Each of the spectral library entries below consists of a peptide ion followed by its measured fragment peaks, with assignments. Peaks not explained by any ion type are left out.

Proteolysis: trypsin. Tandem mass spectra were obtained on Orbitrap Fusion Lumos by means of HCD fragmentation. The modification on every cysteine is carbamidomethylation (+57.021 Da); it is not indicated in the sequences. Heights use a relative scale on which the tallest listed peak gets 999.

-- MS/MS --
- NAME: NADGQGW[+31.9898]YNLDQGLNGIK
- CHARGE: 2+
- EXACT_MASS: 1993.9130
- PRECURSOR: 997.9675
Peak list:
x 147.1130 intensity 49 assignment y1; x 186.0878 intensity 36 assignment b2; x 317.2195 intensity 56 assignment y3; x 431.2619 intensity 59 assignment y4;
x 486.1948 intensity 78 assignment b5; x 543.2156 intensity 32 assignment b6; x 601.3680 intensity 75 assignment y6; x 729.4254 intensity 62 assignment y7;
x 743.2759 intensity 32 assignment b7-18; x 838.9066 intensity 42 assignment y15-18^2+; x 844.4540 intensity 125 assignment y8; x 847.9138 intensity 37 assignment y15^2+;
x 896.4222 intensity 43 assignment y16-18^2+; x 905.4302 intensity 36 assignment y16^2+; x 905.9261 intensity 45 assignment y16^2+ isotope; x 906.3406 intensity 29 assignment b8-18;
x 931.9410 intensity 90 assignment y17-18^2+; x 957.5386 intensity 70 assignment y9; x 988.9601 intensity 744 assignment precursor-18^2+; x 989.4608 intensity 999 assignment precursor-17^2+;
x 1071.5814 intensity 120 assignment y10; x 1133.4646 intensity 34 assignment b10-18; x 1234.6492 intensity 82 assignment y11; x 1434.7166 intensity 49 assignment y12-18;
x 1491.7275 intensity 58 assignment y13-18; x 1509.7350 intensity 102 assignment y13
Estimated probability: 90%